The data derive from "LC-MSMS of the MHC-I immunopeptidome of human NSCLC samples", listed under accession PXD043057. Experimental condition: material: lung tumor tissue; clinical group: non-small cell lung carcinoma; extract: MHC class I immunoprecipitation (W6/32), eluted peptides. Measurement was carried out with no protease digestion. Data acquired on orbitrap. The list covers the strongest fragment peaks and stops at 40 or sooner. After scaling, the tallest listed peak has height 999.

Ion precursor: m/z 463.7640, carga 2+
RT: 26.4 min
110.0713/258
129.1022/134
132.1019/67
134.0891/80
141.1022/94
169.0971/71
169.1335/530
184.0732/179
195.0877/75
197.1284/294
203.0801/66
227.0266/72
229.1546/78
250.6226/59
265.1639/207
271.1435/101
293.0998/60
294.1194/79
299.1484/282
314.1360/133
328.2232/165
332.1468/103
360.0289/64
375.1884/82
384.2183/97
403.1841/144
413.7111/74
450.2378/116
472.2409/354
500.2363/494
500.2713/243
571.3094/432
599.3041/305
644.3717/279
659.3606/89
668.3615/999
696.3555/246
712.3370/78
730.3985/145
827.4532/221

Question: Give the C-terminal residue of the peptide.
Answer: L/I = leucine or isoleucine.

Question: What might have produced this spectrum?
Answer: VPAHGHPVI (prob. 99%)

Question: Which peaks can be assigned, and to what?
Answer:
668.3615 → a7
169.1335 → a2
500.2363 → int PAHGH
571.3094 → a6
599.3041 → b6
197.1284 → b2
110.0713 → immonium H
696.3555 → b7
827.4532 → y8
328.2232 → y3
730.3985 → y7
403.1841 → int AHGH
332.1468 → int HGH
659.3606 → y6
132.1019 → y1

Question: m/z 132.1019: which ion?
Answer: m/z 132.1019 is assigned as y1, that is, the last residue (I), charge 1+.